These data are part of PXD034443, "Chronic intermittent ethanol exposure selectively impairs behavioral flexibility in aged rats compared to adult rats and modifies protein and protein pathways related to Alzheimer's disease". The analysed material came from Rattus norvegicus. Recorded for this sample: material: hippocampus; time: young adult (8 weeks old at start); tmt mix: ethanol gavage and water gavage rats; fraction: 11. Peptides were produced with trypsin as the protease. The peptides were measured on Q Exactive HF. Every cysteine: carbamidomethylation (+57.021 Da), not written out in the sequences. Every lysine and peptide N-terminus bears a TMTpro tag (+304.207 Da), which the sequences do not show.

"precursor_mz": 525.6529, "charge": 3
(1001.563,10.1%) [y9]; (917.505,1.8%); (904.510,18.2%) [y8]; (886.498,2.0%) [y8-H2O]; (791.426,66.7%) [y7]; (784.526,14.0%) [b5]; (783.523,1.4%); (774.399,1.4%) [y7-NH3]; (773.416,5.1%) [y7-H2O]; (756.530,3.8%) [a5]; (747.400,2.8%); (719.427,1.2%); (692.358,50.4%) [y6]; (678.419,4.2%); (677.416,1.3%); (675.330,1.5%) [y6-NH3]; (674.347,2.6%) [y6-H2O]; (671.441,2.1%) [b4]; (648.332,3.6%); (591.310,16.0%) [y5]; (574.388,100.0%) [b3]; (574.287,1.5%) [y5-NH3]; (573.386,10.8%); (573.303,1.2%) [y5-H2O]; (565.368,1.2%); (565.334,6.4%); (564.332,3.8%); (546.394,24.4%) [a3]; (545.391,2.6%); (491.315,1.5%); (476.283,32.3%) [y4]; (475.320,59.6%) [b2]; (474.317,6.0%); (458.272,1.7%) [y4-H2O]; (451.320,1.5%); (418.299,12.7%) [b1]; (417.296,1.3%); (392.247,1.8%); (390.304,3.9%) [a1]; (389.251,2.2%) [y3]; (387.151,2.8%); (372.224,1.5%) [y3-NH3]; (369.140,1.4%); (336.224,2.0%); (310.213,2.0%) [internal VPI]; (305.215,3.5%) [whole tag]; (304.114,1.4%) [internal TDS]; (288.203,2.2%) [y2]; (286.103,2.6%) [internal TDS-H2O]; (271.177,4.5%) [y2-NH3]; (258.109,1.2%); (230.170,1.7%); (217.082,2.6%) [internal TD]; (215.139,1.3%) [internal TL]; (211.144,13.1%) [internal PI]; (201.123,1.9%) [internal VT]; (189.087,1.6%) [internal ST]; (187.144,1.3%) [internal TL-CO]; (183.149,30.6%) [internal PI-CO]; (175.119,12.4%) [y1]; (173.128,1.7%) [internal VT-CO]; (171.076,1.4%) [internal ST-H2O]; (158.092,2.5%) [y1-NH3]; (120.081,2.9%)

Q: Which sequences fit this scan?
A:
* LGVPIVTDSTLR (99%)